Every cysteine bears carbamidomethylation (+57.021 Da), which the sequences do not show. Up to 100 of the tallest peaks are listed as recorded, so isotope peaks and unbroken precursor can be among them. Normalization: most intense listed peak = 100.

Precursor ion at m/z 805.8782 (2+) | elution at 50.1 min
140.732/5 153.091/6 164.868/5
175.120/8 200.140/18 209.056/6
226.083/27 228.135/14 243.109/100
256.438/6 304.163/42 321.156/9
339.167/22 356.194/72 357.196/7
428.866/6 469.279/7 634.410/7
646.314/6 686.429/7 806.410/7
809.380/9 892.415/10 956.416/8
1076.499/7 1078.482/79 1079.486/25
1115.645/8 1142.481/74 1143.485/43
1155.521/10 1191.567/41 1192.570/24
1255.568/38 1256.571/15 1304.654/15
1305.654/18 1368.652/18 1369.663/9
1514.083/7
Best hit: NQLIGEM(ox)YNIDER
P(correct): 99%
Elemental formula: C67H107N19O25S
Theoretical neutral mass: 1609.7406 Da
Intensity explained: 89%
From protein: Plasmodium RESA N-terminal domain-containing protein (PBANKA_1229000, A0A509AMG6)
Location: 800-812
Neutral mass: 1609.742 Da
Residues whose order the peaks leave open: N1-Q2, G5-E6, N9-D11
Ion assignments:
y1 +R 175.120
y2 +E 304.163
y5 +NID 646.314
y6 +Y 809.380
y7 +M(ox) 956.416
y9 +GE 1142.481
y10 +I 1255.568
y11 +L 1368.652
b2 +NQ 243.109
b3 +L 356.194
b4 +I 469.279
y7-CH4SO 892.415
y9-CH4SO 1078.482
y10-CH4SO 1191.567
y11-CH4SO 1304.654
b2-NH3 226.083
b3-NH3 339.167
int. NI-CO 200.140
int. NI 228.135
b3 M+1 357.196
y9-CH4SO M+1 1079.486
y9 M+1 1143.485
y10-CH4SO M+1 1192.570
y10 M+1 1256.571
y11-CH4SO M+1 1305.654
y11 M+1 1369.663

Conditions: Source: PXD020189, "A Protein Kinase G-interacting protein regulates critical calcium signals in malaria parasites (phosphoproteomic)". The analysed material came from Plasmodium berghei ANKA. Sample details: strain: ANKA. Enzyme: trypsin. The peptides were measured on Orbitrap Fusion Lumos.